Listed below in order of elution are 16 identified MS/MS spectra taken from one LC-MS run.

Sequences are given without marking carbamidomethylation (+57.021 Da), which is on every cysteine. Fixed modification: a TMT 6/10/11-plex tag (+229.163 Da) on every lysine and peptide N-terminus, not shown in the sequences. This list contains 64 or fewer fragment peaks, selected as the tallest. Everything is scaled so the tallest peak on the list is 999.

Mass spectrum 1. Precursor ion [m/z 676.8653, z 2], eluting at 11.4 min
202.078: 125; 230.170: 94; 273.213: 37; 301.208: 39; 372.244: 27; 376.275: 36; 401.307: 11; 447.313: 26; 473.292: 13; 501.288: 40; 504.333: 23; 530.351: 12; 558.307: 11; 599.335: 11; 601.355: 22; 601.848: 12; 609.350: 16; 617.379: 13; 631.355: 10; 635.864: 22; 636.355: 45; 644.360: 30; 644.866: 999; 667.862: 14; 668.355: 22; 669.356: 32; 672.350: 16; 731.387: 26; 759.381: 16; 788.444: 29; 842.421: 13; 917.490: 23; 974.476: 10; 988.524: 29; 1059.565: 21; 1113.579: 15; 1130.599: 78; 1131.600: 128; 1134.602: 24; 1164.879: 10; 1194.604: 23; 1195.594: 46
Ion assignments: 376.275 y1 +K, 447.313 y2 +A, 301.208 b1 +A, 372.244 b2 +A, 501.288 b3 +E, 558.307 b4 +G, 672.350 b5 +N, 759.381 b6 +S, 530.351 y3-CH4SO, 617.379 y4-CH4SO, 788.444 y6-CH4SO, 917.490 y7-CH4SO, 988.524 y8-CH4SO, 842.421 b7-CH4SO, 273.213 a1, 473.292 a3, 644.360 a5, 731.387 a6, 644.866 precursor-CH4SO^2, 667.862 precursor-H2O^2, 668.355 precursor-NH3^2, 230.170 tag ion
What it could be: {"AAEGNSM[Oxidation]AK": "good"}
Formula: C50[13C]8H99N13[15N]2O19S
Cleavages seen: 8 of 8
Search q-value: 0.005

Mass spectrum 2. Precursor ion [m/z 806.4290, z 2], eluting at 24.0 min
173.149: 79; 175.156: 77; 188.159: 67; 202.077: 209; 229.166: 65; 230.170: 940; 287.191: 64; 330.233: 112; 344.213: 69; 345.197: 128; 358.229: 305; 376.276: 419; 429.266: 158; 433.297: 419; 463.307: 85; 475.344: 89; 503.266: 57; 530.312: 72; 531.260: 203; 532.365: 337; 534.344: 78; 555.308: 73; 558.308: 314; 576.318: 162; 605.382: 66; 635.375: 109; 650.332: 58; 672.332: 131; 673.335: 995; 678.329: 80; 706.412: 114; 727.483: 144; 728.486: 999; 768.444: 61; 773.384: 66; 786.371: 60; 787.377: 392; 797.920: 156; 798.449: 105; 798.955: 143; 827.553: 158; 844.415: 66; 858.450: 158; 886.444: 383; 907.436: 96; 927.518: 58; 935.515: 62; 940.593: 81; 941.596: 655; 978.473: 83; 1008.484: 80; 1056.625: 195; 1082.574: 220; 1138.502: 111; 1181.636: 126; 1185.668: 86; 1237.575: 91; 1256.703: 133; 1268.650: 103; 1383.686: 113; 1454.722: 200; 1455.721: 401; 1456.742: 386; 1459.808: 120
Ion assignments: 376.276 y1 +K, 463.307 y2 +S, 534.344 y3 +A, 605.382 y4 +A, 768.444 y5 +Y, 1268.650 y10, 287.191 b1 +G, 344.213 b2 +G, 555.308 b4 +PN, 773.384 b6 +MS, 844.415 b7 +A, 797.920 precursor-NH3^2, 230.170 tag ion
What it could be: {"GGPNMSAYAASK": "good"}
Formula: C64[13C]8H116N16[15N]2O21S
Cleavages seen: 9 of 11
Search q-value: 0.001

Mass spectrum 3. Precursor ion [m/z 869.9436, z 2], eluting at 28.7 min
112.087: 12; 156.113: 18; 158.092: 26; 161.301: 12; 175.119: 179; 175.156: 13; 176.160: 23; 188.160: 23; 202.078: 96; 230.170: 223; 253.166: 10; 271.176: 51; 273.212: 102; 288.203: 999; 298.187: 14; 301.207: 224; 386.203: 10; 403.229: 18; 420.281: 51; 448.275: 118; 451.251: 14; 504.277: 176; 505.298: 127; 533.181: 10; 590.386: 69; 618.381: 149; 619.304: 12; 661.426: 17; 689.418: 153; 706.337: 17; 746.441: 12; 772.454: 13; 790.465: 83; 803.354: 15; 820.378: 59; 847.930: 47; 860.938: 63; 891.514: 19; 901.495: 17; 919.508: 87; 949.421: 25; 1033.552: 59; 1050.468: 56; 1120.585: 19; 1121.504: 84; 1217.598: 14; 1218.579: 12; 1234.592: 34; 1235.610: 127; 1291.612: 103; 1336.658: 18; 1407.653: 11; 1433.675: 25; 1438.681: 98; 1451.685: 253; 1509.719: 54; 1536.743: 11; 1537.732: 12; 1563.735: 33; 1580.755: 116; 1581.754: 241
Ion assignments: 175.119 y1 +R, 288.203 y2 +I, 403.229 y3 +D, 504.277 y4 +T, 619.304 y5 +D, 706.337 y6 +S, 820.378 y7 +N, 949.421 y8 +E, 1050.468 y9 +T, 1121.504 y10 +A, 1234.592 y11 +L, 1291.612 y12 +G, 1438.681 y13 +F, 301.207 b1 +A, 448.275 b2 +F, 505.298 b3 +G, 618.381 b4 +L, 689.418 b5 +A, 790.465 b6 +T, 919.508 b7 +E, 1033.552 b8 +N, 1120.585 b9 +S, 1235.610 b10 +D, 1336.658 b11 +T, 1451.685 b12 +D, 158.092 y1-NH3, 271.176 y2-NH3, 386.203 y3-NH3, 803.354 y7-NH3, 772.454 b6-H2O, 901.495 b7-H2O, 1217.598 b10-H2O, 1218.579 b10-NH3, 1433.675 b12-H2O, 273.212 a1, 420.281 a2, 590.386 a4, 661.426 a5, 891.514 a7, 860.938 precursor-H2O^2, 112.087 Imm-R-NH3, 230.170 tag ion
What it could be: {"AFGLATENSDTDIR": "firm"}
Formula: C71[13C]4H120N19[15N]O27
Cleavages seen: 13 of 13
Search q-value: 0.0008

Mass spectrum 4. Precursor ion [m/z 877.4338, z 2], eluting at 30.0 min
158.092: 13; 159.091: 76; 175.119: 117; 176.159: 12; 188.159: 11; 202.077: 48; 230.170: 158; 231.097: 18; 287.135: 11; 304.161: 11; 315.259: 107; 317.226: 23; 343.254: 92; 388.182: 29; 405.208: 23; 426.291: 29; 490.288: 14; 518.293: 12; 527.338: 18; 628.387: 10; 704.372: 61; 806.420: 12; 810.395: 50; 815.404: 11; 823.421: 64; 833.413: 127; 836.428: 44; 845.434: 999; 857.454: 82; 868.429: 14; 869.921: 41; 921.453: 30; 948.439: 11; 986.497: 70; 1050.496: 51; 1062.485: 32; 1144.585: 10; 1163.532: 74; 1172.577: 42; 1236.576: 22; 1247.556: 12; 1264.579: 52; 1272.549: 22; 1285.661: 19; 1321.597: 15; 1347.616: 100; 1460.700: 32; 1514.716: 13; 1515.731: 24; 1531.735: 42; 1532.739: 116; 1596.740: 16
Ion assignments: 175.119 y1 +R, 304.161 y2 +E, 405.208 y3 +T, 518.293 y4 +I, 704.372 y5 +W, 833.413 y6 +E, 948.439 y7 +D, 1062.485 y8 +N, 1163.532 y9 +T, 1264.579 y10 +T, 343.254 b1 +L, 490.288 b2 +M[Oxidation], 806.420 b5 +TTN, 921.453 b6 +D, 1050.496 b7 +E, 1236.576 b8 +W, 158.092 y1-NH3, 287.135 y2-NH3, 388.182 y3-NH3, 815.404 y6-H2O, 1247.556 y10-NH3, 1347.616 y11-CH4SO, 426.291 b2-CH4SO, 527.338 b3-CH4SO, 628.387 b4-CH4SO, 857.454 b6-CH4SO, 986.497 b7-CH4SO, 1172.577 b8-CH4SO, 1285.661 b9-CH4SO, 315.259 a1, 845.434 precursor-CH4SO^2, 868.429 precursor-H2O^2, 159.091 Imm-W, 230.170 tag ion
What it could be: {"LM[Oxidation]TTNDEWITER": "firm"}
Formula: C72[13C]4H121N18[15N]O26S
Cleavages seen: 11 of 11
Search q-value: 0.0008

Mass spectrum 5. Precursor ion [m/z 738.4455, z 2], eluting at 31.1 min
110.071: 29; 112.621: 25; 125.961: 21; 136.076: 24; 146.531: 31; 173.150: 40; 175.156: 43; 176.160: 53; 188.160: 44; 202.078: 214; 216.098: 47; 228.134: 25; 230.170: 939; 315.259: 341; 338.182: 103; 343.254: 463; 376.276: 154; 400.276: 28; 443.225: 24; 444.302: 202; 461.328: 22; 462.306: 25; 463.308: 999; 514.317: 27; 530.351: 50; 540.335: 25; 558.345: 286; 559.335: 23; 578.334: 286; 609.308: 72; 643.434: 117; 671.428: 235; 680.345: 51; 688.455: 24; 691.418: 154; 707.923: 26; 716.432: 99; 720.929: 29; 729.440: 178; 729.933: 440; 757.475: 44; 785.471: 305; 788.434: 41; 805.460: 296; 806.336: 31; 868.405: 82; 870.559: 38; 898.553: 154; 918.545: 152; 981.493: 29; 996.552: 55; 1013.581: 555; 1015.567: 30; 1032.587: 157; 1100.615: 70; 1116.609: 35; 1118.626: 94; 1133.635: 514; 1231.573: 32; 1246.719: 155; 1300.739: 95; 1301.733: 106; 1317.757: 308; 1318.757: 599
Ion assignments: 376.276 y1 +K, 463.308 y2 +S, 578.334 y3 +D, 691.418 y4 +I, 805.460 y5 +N, 918.545 y6 +L, 1032.587 y7 +N, 1133.635 y8 +T, 343.254 b1 +I, 444.302 b2 +T, 558.345 b3 +N, 671.428 b4 +L, 785.471 b5 +N, 898.553 b6 +I, 1013.581 b7 +D, 1100.615 b8 +S, 788.434 y5-NH3, 1015.567 y7-NH3, 1116.609 y8-NH3, 540.335 b3-H2O, 996.552 b7-NH3, 315.259 a1, 530.351 a3, 643.434 a4, 757.475 a5, 870.559 a6, 729.440 precursor-H2O^2, 729.933 precursor-NH3^2, 216.098 TN internal, 228.134 NL internal, 443.225 TNLN internal, 230.170 tag ion
What it could be: {"ITNLNIDSK": "firm"}
Formula: C59[13C]8H116N14[15N]2O20
Cleavages seen: 8 of 8
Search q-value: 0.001

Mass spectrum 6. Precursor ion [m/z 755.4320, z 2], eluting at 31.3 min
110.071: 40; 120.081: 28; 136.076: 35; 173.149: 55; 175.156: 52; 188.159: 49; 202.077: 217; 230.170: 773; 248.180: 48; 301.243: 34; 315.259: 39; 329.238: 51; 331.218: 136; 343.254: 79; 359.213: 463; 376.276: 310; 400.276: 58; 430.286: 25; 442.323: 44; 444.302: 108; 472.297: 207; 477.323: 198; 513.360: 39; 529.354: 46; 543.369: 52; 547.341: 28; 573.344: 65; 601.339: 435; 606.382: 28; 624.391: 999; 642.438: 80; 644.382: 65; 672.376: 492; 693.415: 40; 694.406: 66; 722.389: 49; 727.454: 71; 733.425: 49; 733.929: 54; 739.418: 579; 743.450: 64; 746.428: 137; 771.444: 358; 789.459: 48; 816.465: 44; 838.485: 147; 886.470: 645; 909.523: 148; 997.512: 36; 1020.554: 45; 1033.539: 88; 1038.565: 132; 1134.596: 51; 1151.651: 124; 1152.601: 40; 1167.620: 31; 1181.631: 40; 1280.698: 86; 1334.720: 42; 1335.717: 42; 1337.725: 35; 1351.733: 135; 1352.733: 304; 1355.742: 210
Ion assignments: 376.276 y1 +K, 547.341 y3 +GN, 694.406 y4 +F, 997.512 y7 +TSD, 1181.631 y9 +AL, 329.238 b1 +V, 400.276 b2 +A, 513.360 b3 +L, 816.465 b6 +TSD, 1020.554 b8 +FG, 1134.596 b9 +N, 301.243 a1, 746.428 precursor-H2O^2, 120.081 Imm-F, 230.170 tag ion
What it could be: {"VALTSDFGNK": "good"}
Formula: C62[13C]8H114N14[15N]2O20
Cleavages seen: 7 of 9
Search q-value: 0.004

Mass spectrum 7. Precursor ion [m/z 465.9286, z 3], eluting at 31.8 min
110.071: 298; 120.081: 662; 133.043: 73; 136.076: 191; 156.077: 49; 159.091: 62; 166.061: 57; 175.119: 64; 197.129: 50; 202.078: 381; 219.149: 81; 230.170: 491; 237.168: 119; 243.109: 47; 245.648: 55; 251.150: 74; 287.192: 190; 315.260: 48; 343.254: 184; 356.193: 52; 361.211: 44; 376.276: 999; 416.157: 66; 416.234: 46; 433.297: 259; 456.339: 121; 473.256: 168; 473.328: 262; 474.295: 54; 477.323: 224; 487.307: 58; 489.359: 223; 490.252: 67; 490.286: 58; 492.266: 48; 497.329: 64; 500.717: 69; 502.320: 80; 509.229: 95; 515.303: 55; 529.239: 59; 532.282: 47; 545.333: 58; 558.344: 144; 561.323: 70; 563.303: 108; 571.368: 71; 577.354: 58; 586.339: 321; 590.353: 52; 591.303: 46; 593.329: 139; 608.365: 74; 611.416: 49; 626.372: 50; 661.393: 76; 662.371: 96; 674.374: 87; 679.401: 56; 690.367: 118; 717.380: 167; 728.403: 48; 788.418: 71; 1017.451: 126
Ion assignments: 376.276 y1 +K, 433.297 y2 +G, 593.329 y3 +C, 343.254 b1 +I, 490.286 b2 +M[Oxidation], 561.323 b3 +A, 690.367 b4 +E, 497.329 b3-CH4SO, 626.372 b4-CH4SO, 315.260 a1, 662.371 a4, 133.043 Imm-C(cam), 230.170 tag ion
What it could be: {"IM[Oxidation]AELCGK": "firm"}
Formula: C54[13C]8H108N12[15N]2O17S2
Cleavages seen: 7 of 7
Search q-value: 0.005

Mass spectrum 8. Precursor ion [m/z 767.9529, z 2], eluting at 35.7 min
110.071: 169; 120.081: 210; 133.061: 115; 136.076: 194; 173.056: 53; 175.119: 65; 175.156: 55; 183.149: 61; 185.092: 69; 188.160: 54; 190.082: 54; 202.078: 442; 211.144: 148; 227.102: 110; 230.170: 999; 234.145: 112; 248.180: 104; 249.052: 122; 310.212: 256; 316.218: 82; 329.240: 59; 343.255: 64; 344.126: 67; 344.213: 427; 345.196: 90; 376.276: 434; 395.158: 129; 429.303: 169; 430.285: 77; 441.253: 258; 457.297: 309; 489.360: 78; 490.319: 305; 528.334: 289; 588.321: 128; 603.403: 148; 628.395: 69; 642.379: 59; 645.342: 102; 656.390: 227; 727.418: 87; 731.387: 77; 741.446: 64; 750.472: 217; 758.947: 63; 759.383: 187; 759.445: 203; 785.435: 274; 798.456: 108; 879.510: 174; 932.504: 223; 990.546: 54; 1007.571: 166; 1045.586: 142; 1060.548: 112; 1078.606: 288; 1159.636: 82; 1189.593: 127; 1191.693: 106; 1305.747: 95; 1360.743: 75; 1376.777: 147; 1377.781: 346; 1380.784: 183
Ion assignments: 376.276 y1 +K, 490.319 y2 +N, 603.403 y3 +I, 750.472 y4 +F, 879.510 y5 +E, 1007.571 y6 +Q, 1078.606 y7 +A, 1191.693 y8 +I, 344.213 b1 +N, 457.297 b2 +I, 528.334 b3 +A, 656.390 b4 +Q, 785.435 b5 +E, 932.504 b6 +F, 1045.586 b7 +I, 1159.636 b8 +N, 990.546 y6-NH3, 316.218 a1, 429.303 a2, 628.395 a4, 758.947 precursor-H2O^2, 759.445 precursor-NH3^2, 120.081 Imm-F, 230.170 tag ion
What it could be: {"NIAQEFINK": "firm"}
Formula: C64[13C]8H117N15[15N]2O19
Cleavages seen: 8 of 8
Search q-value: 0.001

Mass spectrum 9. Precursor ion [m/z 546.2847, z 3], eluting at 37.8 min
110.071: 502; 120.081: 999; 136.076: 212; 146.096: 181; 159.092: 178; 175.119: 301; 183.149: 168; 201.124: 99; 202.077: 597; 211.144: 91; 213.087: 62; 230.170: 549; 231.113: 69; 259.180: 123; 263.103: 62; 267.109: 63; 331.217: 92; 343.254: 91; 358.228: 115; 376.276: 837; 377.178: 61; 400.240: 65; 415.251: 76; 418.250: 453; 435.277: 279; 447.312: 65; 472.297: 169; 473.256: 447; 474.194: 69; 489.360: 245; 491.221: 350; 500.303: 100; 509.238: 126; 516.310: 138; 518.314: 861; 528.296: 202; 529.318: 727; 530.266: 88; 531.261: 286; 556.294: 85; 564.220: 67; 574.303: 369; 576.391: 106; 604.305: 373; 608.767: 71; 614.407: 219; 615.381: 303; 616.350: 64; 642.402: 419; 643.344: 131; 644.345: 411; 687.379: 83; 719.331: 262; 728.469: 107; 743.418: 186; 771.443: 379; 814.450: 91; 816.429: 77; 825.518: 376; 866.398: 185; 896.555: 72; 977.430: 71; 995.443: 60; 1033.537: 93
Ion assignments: 175.119 y1 +R, 377.178 y3 +SD, 491.221 y4 +N, 604.305 y5 +L, 719.331 y6 +D, 866.398 y7 +F, 995.443 y8 +E, 343.254 b1 +L, 472.297 b2 +E, 529.318 b3 +G, 642.402 b4 +I, 771.443 b5 +E, 1033.537 b7 +FD, 474.194 y4-NH3, 977.430 y8-H2O, 614.407 a4, 120.081 Imm-F, 230.170 tag ion
What it could be: {"LEGIEFDLNSDR": "firm"}
Formula: C68[13C]4H114N17[15N]O25
Cleavages seen: 10 of 11
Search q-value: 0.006
Probable co-eluting peptide: DGEIVAPIVIVER, 3+, precursor 546.99. Ions: 516.310 y4, 531.261 b3, 615.381 y5, 644.345 b4, 728.469 y6, 743.418 b5, 814.450 b6, 825.518 y7, 896.555 y8

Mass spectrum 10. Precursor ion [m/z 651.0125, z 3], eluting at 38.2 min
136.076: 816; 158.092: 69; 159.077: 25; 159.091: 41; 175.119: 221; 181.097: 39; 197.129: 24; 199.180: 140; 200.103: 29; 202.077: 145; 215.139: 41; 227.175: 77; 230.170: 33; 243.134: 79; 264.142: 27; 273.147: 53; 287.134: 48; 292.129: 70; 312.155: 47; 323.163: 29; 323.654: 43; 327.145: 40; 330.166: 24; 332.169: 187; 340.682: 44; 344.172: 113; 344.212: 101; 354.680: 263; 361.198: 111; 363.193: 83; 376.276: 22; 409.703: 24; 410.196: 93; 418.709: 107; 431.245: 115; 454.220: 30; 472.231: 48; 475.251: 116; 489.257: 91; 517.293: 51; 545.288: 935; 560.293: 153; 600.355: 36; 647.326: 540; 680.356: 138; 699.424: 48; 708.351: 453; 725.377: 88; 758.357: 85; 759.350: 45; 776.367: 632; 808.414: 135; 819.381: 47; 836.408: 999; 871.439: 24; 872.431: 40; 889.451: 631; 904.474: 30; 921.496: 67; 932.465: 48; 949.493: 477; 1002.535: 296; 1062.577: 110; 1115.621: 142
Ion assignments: 175.119 y1 +R, 361.198 y2 +W, 489.257 y3 +Q, 560.293 y4 +A, 647.326 y5 +S, 776.367 y6 +E, 889.451 y7 +L, 1002.535 y8 +L, 1115.621 y9 +L, 344.212 b1 +N, 431.245 b2 +S, 545.288 b3 +N, 708.351 b4 +Y, 836.408 b5 +Q, 949.493 b6 +L, 1062.577 b7 +L, 158.092 y1-NH3, 344.172 y2-NH3, 472.231 y3-NH3, 758.357 y6-H2O, 871.439 y7-H2O, 872.431 y7-NH3, 819.381 b5-NH3, 932.465 b6-NH3, 517.293 a3, 680.356 a4, 808.414 a5, 921.496 a6, 159.077 SA internal, 199.180 LL-CO internal, 200.103 AQ internal, 215.139 LE-CO internal, 227.175 LL internal, 243.134 LE internal, 287.134 SAQ internal, 292.129 YQ internal, 312.155 LES-H2O internal, 330.166 LES internal, 136.076 Imm-Y, 159.091 Imm-W, 230.170 tag ion
What it could be: {"NSNYQLLLESAQWR": "firm"}
Formula: C84[13C]4H136N23[15N]O26
Cleavages seen: 13 of 13
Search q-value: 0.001

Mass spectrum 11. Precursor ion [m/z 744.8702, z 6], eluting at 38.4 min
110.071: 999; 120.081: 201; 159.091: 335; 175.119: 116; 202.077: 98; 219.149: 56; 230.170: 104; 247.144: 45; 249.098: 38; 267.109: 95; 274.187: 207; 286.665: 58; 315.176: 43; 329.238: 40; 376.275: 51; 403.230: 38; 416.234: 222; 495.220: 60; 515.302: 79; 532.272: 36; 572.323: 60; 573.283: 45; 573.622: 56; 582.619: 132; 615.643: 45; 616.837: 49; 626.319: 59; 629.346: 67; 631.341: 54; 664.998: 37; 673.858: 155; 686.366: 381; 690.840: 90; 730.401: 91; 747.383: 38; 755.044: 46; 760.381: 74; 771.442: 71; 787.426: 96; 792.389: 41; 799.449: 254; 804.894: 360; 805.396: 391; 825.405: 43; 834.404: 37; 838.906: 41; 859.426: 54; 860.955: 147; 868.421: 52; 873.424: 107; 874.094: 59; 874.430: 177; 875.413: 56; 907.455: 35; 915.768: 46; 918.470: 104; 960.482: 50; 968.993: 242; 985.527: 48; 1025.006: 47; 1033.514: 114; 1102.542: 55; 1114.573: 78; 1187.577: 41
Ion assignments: 175.119 y1 +R, 274.187 y2 +V, 403.230 y3 +E, 532.272 y4 +E, 631.341 y5 +V, 760.381 y6 +E, 968.993 y14^2, 1033.514 y15^2 +E, 1187.577 y18^2 +GNH, 874.094 y20^3 +FV, 416.234 b2 +AD, 515.302 b3 +V, 572.323 b4 +G, 629.346 b5 +G, 686.366 b6 +G, 799.449 b7 +L, 985.527 b8 +W, 1114.573 b9 +E, 626.319 b10^2 +H, 690.840 b11^2 +E, 747.383 b12^2 +L, 804.894 b13^2 +D, 873.424 b14^2 +H, 582.619 b14^3, 615.643 b15^3 +V, 960.482 y14-NH3^2, 1025.006 y15-NH3^2, 219.149 VF-CO internal, 247.144 VF internal, 249.098 EH-H2O internal, 267.109 EH internal, 495.220 HELD internal, 110.071 Imm-H, 120.081 Imm-F, 159.091 Imm-W, 230.170 tag ion, 805.396 b13^2 iso1, 874.430 y20^3 iso1
What it could be: {"ADVGGGLWEHELDHVFVGNHESDFNLNKEEVEEVR": "firm"}
Formula: C191[13C]8H297N51[15N]2O64
Cleavages seen: 23 of 34
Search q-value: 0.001

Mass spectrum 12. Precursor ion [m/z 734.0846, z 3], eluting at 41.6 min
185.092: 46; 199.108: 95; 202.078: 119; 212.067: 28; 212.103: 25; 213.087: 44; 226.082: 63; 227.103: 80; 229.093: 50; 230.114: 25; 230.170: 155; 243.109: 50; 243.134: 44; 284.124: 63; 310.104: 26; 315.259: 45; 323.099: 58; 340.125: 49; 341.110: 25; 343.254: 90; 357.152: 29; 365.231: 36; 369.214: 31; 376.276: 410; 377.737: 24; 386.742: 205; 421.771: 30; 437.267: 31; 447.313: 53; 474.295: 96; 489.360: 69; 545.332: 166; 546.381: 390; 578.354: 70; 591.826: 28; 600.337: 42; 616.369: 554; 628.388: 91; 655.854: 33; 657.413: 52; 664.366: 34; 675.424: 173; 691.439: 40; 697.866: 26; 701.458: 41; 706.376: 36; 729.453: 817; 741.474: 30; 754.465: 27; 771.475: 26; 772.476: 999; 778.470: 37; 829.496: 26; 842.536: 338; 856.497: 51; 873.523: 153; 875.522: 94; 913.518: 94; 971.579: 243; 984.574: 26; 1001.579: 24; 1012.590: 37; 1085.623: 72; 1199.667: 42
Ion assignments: 376.276 y1 +K, 489.360 y2 +I, 546.381 y3 +G, 675.424 y4 +E, 772.476 y5 +P, 386.742 y5^2, 873.523 y6 +T, 437.267 y6^2, 1001.579 y7 +Q, 343.254 b1 +I, 474.295 b2 +M, 545.332 b3 +A, 616.369 b4 +A, 729.453 b5 +L, 842.536 b6 +L, 971.579 b7 +E, 1085.623 b8 +N, 1199.667 b9 +N, 657.413 y4-H2O, 754.465 y5-H2O, 377.737 y5-H2O^2, 856.497 y6-NH3, 315.259 a1, 701.458 a5, 199.108 TP internal, 212.103 QT-H2O internal, 227.103 PE internal, 229.093 NN internal, 230.114 QT internal, 243.109 NQ internal, 243.134 LE internal, 284.124 PEG internal, 357.152 NNQ internal, 230.170 tag ion
What it could be: {"IMAALLENNQTPEGIK": "firm"}
Formula: C91[13C]8H168N22[15N]2O29S
Cleavages seen: 15 of 15
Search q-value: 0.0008

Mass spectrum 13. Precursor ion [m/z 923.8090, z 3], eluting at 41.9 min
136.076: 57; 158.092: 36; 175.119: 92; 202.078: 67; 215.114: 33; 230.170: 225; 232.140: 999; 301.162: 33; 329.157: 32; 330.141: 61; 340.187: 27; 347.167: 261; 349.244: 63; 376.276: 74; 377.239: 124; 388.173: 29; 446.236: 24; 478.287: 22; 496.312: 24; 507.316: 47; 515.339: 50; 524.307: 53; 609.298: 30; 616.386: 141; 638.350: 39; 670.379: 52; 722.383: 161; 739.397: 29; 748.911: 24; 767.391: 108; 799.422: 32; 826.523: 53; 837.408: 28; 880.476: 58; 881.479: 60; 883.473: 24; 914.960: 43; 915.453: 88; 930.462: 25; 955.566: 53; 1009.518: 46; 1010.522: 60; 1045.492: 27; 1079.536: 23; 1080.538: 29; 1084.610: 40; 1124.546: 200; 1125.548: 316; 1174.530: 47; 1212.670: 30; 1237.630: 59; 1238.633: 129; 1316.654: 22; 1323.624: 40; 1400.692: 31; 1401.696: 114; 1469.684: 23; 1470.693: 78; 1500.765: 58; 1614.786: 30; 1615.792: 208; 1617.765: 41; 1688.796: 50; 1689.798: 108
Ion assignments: 376.276 y1 +K, 507.316 y2 +M, 670.379 y3 +Y, 799.422 y4 +E, 930.462 y5 +M, 1045.492 y6 +D, 1174.530 y7 +E, 515.339 b3 +SVV, 616.386 b4 +T, 826.523 b6 +PL, 955.566 b7 +E, 1084.610 b8 +E, 1212.670 b9 +Q, 136.076 Imm-Y, 230.170 tag ion
What it could be: {"SVVTPLEEQINGVEDMEYMK": "good"}
Formula: C115[13C]8H199N25[15N]2O40S2
Cleavages seen: 13 of 19
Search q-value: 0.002

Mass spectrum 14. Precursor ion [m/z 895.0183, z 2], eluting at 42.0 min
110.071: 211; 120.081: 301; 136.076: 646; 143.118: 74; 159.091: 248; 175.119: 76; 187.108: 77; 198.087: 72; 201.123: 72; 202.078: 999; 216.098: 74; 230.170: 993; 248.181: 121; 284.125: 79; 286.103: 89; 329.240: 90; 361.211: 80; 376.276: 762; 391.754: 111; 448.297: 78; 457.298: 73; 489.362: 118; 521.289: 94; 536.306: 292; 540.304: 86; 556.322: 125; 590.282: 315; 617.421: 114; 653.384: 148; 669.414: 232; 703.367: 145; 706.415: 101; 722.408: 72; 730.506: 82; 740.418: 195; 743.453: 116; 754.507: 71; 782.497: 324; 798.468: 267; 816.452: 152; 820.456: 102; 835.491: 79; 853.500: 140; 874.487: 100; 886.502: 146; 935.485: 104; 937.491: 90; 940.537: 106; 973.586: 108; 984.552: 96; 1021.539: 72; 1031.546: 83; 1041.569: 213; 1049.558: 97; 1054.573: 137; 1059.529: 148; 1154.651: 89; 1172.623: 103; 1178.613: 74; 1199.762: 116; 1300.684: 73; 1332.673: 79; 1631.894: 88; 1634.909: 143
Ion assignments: 376.276 y1 +K, 489.362 y2 +L, 617.421 y3 +Q, 730.506 y4 +L, 973.586 y6 +NE, 1199.762 y8 +LI, 361.211 b1 +M, 590.282 b3 +ND, 703.367 b4 +L, 816.452 b5 +I, 1059.529 b7 +NE, 1172.623 b8 +L, 1300.684 b9 +Q, 1031.546 a7, 886.502 precursor-NH3^2, 230.170 tag ion
What it could be: {"MNDLINELQLK": "firm"}
Formula: C73[13C]8H139N17[15N]2O23S
Cleavages seen: 8 of 10
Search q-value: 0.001

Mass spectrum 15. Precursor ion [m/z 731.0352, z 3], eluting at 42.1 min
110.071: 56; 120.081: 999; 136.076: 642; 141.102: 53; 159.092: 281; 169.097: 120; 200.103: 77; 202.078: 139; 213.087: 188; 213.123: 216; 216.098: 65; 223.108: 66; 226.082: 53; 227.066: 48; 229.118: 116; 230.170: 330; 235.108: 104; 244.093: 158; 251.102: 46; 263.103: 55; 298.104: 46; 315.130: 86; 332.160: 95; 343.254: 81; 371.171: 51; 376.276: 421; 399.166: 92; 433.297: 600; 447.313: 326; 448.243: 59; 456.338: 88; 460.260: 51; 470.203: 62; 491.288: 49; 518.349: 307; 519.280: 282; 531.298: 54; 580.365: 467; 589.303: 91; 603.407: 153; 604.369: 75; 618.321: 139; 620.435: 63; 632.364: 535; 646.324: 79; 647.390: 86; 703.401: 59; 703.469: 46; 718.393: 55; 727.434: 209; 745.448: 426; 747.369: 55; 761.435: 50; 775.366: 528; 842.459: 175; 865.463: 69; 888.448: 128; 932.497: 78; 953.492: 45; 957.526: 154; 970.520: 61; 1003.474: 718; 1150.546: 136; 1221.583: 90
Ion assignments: 376.276 y1 +K, 433.297 y2 +G, 580.365 y3 +F, 727.434 y4 +F, 842.459 y5 +D, 970.520 y6 +Q, 460.260 b2 +TE, 589.303 b3 +E, 646.324 b4 +G, 775.366 b5 +E, 888.448 b6 +I, 1003.474 b7 +D, 1150.546 b8 +F, 1221.583 b9 +A, 953.492 y6-NH3, 747.369 a5, 200.103 AQ internal, 216.098 QD-CO internal, 229.118 ID internal, 235.108 DF-CO internal, 244.093 QD internal, 263.103 DF internal, 315.130 AQD internal, 120.081 Imm-F, 230.170 tag ion
What it could be: {"TEEGEIDFAQDFFGK": "firm"}
Formula: C94[13C]8H149N19[15N]2O32
Cleavages seen: 13 of 14
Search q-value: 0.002

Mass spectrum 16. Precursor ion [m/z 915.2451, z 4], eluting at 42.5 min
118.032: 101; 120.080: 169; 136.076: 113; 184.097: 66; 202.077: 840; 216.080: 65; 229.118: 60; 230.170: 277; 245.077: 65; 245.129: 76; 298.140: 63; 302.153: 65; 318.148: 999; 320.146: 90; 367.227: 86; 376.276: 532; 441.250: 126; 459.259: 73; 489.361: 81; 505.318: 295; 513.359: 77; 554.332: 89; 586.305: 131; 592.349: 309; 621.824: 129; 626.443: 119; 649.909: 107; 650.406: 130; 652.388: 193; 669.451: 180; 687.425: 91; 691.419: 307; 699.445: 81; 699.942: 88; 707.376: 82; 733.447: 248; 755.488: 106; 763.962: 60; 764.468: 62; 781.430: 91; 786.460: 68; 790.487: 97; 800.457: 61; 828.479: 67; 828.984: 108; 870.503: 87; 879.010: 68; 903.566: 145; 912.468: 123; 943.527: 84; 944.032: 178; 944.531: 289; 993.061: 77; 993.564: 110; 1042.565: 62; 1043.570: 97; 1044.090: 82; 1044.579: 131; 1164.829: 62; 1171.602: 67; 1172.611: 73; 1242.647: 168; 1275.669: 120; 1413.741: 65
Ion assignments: 376.276 y1 +K, 505.318 y2 +E, 592.349 y3 +S, 691.419 y4 +V, 790.487 y5 +V, 903.566 y6 +L, 513.359 b3 +GIL, 626.443 b4 +L, 755.488 b5 +E, 1042.565 b8 +DGD, 1171.602 b9 +E, 1242.647 b10 +A, 302.153 IGM internal, 230.170 tag ion, 1172.611 b9 iso1
What it could be: {"GILLEDGDEAIGMIVVNDVENETVLVVSEK": "good"}
Formula: C154[13C]8H271N35[15N]2O55S
Cleavages seen: 12 of 29
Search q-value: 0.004

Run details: Species sampled: Chryseobacterium sp. P567. The digest was prepared with trypsin. Fragmentation was carried out by HCD, with Orbitrap Exploris 480 as the instrument.